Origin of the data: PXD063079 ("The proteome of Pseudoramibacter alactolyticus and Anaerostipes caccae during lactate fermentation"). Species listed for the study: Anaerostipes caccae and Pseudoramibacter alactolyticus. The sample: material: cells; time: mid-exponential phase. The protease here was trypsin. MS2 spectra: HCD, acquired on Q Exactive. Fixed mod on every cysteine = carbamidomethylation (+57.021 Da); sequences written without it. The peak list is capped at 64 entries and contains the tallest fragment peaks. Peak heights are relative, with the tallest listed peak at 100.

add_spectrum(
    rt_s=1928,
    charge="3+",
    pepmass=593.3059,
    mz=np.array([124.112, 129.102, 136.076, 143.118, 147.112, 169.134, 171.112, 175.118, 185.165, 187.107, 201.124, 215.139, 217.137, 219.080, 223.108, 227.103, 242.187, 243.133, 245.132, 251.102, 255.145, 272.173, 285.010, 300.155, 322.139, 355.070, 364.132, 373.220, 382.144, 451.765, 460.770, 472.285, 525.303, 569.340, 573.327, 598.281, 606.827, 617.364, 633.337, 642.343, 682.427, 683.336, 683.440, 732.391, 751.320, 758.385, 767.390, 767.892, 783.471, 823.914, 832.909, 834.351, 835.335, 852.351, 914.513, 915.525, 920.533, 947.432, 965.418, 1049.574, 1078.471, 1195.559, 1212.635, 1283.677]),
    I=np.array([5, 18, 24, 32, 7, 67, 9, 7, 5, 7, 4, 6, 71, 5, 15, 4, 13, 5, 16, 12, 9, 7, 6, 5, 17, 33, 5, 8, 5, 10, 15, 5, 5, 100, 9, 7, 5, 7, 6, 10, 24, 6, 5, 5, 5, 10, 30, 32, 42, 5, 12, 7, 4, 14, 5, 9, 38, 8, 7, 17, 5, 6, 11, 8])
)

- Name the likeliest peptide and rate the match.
  IMSYAYEHTIPVTPR
Assignment confidence: 99%

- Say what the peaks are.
  y5 at 569.340, a2 at 217.137, y7 at 783.471, y8 at 920.533, y13^2+ 13C at 767.892, y13^2+ at 767.390, Y immonium at 136.076, y6 at 682.427, int SYA at 322.139, y9 at 1049.574, b2 at 245.132, int SY-CO at 223.108, y8^2+ at 460.770, int SY at 251.102, y14^2+ at 832.909, y10 at 1212.635, y8-H2O^2+ at 451.765, y11^2+ at 642.343, y13-H2O^2+ at 758.385, y2-NH3 at 255.145, y11 at 1283.677, y3 at 373.220, y1 at 175.118, y2 at 272.173, y11-H2O^2+ at 633.337, int TI at 215.139, y10^2+ at 606.827, b9-H2O at 1078.471, int MSY-H2O at 364.132, y14-H2O^2+ at 823.914, y4 at 472.285, int MS at 219.080, int MSY at 382.144, int VT at 201.124

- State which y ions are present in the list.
  y1, y2, y3, y4, y5, y6, y7, y8, y9, y10, y11, y13 and y14.

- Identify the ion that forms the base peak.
  What appears at m/z 569.340 is y5, namely the last 5 residues (PVTPR), charge 1+.

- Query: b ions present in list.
  b2.

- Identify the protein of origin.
  Glycolate oxidase, subunit GlcD (ANACAC_01353, B0MCR1, Anaerostipes caccae), residues 61 to 75.